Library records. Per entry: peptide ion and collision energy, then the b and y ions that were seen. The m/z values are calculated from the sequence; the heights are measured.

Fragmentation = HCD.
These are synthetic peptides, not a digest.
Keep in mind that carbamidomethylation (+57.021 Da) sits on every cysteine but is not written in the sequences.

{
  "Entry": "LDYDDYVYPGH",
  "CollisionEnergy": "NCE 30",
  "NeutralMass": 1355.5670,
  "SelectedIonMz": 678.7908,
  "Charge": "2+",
  "m_z": [156.0768, 213.0982, 229.1183, 310.1510, 392.1816, 473.2143, 507.2086, 572.2827, 622.2355, 735.3461, 785.2988, 850.3730, 965.4000, 1128.4633, 1243.4902],
  "int": [22, 11, 20, 100, 3, 41, 4, 8, 3, 6, 2, 8, 8, 6, 3],
  "label": ["y1", "y2", "b2", "y3", "b3", "y4", "b4", "y5", "b5", "y6", "b6", "y7", "y8", "y9", "y10"]
}

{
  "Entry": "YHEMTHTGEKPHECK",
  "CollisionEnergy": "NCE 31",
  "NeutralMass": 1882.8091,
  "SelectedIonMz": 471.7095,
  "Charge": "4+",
  "m_z": [147.1128, 267.1112, 287.1261, 301.1295, 307.1435, 335.6525, 362.5063, 399.7000, 400.1632, 408.1926, 430.1721, 436.1860, 437.8644, 441.8752, 450.6871, 464.2213, 479.1978, 483.5507, 485.5554, 492.7320, 526.5649, 528.5695, 543.2559, 561.2126, 573.2449, 574.2559, 579.9084, 611.7853, 662.3091, 670.2977, 727.8294, 792.3507, 798.3927, 984.4567, 1085.5044],
  "int": [12, 10, 4, 100, 32, 29, 5, 11, 14, 23, 14, 14, 4, 7, 8, 4, 3, 4, 14, 39, 9, 44, 99, 5, 21, 75, 13, 12, 18, 46, 7, 6, 4, 4, 4],
  "label": ["y1", "b6³⁺", "y4²⁺", "b2", "y2", "y5²⁺", "y9³⁺", "y6²⁺", "b6²⁺", "y10³⁺", "b3", "y3", "b11³⁺", "y11³⁺", "b7²⁺", "y7²⁺", "b8²⁺", "b12³⁺", "y12³⁺", "y8²⁺", "b13³⁺", "y13³⁺", "y9²⁺", "b4", "y4", "y14³⁺", "b14³⁺", "y10²⁺", "y11²⁺", "y5", "y12²⁺", "y13²⁺", "y6", "y8", "y9"]
}

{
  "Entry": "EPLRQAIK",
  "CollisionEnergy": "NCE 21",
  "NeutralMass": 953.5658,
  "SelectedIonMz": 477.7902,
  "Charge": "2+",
  "m_z": [147.1128, 260.1969, 331.2340, 348.1954, 364.7425, 404.7374, 413.2689, 459.2926, 615.3937, 695.3835, 728.4777, 808.4676],
  "int": [35, 8, 3, 4, 3, 8, 100, 3, 2, 13, 3, 39],
  "label": ["y1", "y2", "y3", "b6²⁺", "y6²⁺", "b7²⁺", "y7²⁺", "y4", "y5", "b6", "y6", "b7"]
}

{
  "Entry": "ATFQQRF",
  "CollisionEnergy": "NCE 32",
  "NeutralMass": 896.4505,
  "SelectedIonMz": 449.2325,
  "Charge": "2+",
  "m_z": [166.0863, 173.0921, 320.1605, 322.1874, 363.1901, 450.2459, 578.3045, 725.3729],
  "int": [13, 33, 2, 5, 6, 32, 71, 100],
  "label": ["y1", "b2", "b3", "y2", "y5²⁺", "y3", "y4", "y5"]
}

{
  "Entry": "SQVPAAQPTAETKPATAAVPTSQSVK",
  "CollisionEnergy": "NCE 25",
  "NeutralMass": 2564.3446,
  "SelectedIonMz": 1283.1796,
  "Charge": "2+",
  "m_z": [682.3519, 746.4043, 1126.1001, 1256.6844],
  "int": [33, 67, 100, 67],
  "label": ["b7", "y7", "y23²⁺", "y13"]
}

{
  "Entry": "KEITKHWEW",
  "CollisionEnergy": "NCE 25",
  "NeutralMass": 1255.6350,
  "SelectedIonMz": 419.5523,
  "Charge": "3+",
  "m_z": [205.0972, 258.1448, 334.1397, 369.2189, 371.2289, 443.7140, 462.2585, 472.2766, 500.2560, 520.2191, 526.7798, 564.7773, 600.3715, 657.2780, 737.4304, 785.3729, 886.4206],
  "int": [97, 3, 9, 11, 7, 5, 25, 5, 24, 6, 100, 49, 6, 5, 3, 3, 6],
  "label": ["y1", "b2", "y2", "b6²⁺", "b3", "y6²⁺", "b7²⁺", "b4", "y7²⁺", "y3", "b8²⁺", "y8²⁺", "b5", "y4", "b6", "y5", "y6"]
}

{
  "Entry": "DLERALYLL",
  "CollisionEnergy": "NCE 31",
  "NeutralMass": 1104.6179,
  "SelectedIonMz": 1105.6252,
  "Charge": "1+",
  "m_z": [229.1183, 358.1609, 514.2620, 585.2991, 698.3832, 748.4716, 861.4465, 877.5142, 974.5306, 990.5983],
  "int": [6, 6, 25, 11, 11, 39, 23, 15, 25, 100],
  "label": ["b2", "b3", "b4", "b5", "b6", "y6", "b7", "y7", "b8", "y8"]
}

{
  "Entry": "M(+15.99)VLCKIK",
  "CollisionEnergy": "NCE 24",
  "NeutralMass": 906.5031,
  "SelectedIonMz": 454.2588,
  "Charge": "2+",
  "m_z": [147.1128, 247.1111, 260.1969, 331.2069, 360.1952, 380.7411, 388.2918, 520.2258, 548.3225, 648.3207, 661.4066, 760.4750, 761.4048],
  "int": [38, 38, 9, 5, 24, 2, 8, 5, 37, 9, 100, 12, 24],
  "label": ["y1", "b2", "y2", "y5²⁺", "b3", "y6²⁺", "y3", "b4", "y4", "b5", "y5", "y6", "b6"]
}

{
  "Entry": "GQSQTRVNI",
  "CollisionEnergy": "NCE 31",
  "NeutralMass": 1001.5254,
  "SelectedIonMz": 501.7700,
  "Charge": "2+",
  "m_z": [132.1019, 186.0873, 246.1448, 273.1194, 501.3144, 602.3621, 658.3267, 730.4206, 757.3951, 817.4526, 871.4380],
  "int": [4, 34, 6, 6, 15, 38, 7, 24, 5, 100, 4],
  "label": ["y1", "b2", "y2", "b3", "y4", "y5", "b6", "y6", "b7", "y7", "b8"]
}

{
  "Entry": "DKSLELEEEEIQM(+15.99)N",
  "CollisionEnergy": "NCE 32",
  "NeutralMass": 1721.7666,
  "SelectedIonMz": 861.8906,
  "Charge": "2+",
  "m_z": [133.0608, 244.1292, 280.0962, 331.1612, 408.1548, 444.2453, 521.2388, 537.2535, 573.2878, 601.7748, 686.3719, 815.4146, 944.4571, 1073.4998, 1202.5424, 1315.6263, 1443.6849],
  "int": [19, 34, 100, 17, 36, 11, 9, 13, 33, 9, 35, 27, 20, 29, 43, 15, 5],
  "label": ["y1", "b2", "y2", "b3", "y3", "b4", "y4", "b9²⁺", "b5", "b10²⁺", "b6", "b7", "b8", "b9", "b10", "b11", "b12"]
}

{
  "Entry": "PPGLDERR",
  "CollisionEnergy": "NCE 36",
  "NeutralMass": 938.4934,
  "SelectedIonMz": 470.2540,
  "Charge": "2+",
  "m_z": [175.1190, 195.1128, 252.1343, 331.2201, 373.2012, 383.1981, 421.7276, 460.2627, 480.2453, 575.2896, 609.2878, 688.3737, 745.3951, 765.3890, 842.4479],
  "int": [33, 2, 1, 8, 9, 10, 100, 10, 8, 2, 3, 1, 4, 6, 9],
  "label": ["y1", "b2", "b3", "y2", "y6²⁺", "b7²⁺", "y7²⁺", "y3", "b5", "y4", "b6", "y5", "y6", "b7", "y7"]
}

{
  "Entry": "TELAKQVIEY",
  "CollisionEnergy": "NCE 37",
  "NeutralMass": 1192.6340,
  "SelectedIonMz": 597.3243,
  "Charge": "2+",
  "m_z": [182.0812, 231.0975, 311.1237, 344.1816, 385.7240, 415.2187, 442.2660, 543.3137, 671.3723, 770.4407, 779.4298, 850.4669, 883.5247, 963.5510],
  "int": [98, 100, 5, 32, 2, 22, 3, 13, 57, 44, 6, 4, 6, 3],
  "label": ["y1", "b2", "y2", "b3", "b7²⁺", "b4", "b8²⁺", "b5", "b6", "b7", "y6", "y7", "b8", "y8"]
}

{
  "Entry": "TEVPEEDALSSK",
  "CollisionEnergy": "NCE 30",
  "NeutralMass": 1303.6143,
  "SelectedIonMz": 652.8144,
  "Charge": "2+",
  "m_z": [231.0975, 234.1448, 321.1768, 330.1660, 434.2609, 488.2351, 505.2980, 537.7693, 620.3250, 749.3676, 878.4102, 975.4630, 1074.5314],
  "int": [98, 1, 4, 12, 2, 53, 5, 12, 3, 8, 8, 100, 12],
  "label": ["b2", "y2", "y3", "b3", "y4", "y9²⁺", "y5", "y10²⁺", "y6", "y7", "y8", "y9", "y10"]
}